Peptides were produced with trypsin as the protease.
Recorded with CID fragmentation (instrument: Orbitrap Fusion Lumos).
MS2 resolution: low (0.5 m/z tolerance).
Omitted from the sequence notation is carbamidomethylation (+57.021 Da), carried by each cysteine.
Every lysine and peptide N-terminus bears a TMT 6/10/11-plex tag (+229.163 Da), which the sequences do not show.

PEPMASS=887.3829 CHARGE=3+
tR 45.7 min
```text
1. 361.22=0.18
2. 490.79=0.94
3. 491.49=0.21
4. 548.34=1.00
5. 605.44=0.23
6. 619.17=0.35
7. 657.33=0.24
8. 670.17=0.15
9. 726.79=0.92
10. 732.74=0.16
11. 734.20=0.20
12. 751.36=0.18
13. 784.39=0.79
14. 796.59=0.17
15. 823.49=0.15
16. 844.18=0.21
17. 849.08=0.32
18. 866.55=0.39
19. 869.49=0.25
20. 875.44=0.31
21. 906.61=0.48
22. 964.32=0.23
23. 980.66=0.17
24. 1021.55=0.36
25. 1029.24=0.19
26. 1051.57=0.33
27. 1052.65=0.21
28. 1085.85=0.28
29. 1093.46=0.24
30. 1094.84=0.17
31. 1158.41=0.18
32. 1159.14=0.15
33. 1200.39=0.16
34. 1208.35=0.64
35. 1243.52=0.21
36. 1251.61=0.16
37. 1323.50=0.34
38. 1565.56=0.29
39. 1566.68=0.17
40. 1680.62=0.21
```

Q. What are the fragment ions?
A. 361.22 [y3+], 619.17 [y5+], 734.20 [y6+], 964.32 [y8+], 1093.46 [y9+], 1208.35 [y10+], 1323.50 [y11+], 726.79 [y12++], 1565.56 [y13+], 1680.62 [y14+], 1158.41 [y17++], 980.66 [b4+], 490.79 [b4++], 548.34 [b5++], 784.39 [b9++], 906.61 [b11++], 1021.55 [b13++], 1085.85 [b14++], 1243.52 [b17++], 849.08 [b10++ or y7+], 1566.68 [y13+ isotope]

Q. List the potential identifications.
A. DKYDDLEDDEDDDEEGER (almost certain, 99%)

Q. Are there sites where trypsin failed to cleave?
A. 1 missed: after K2.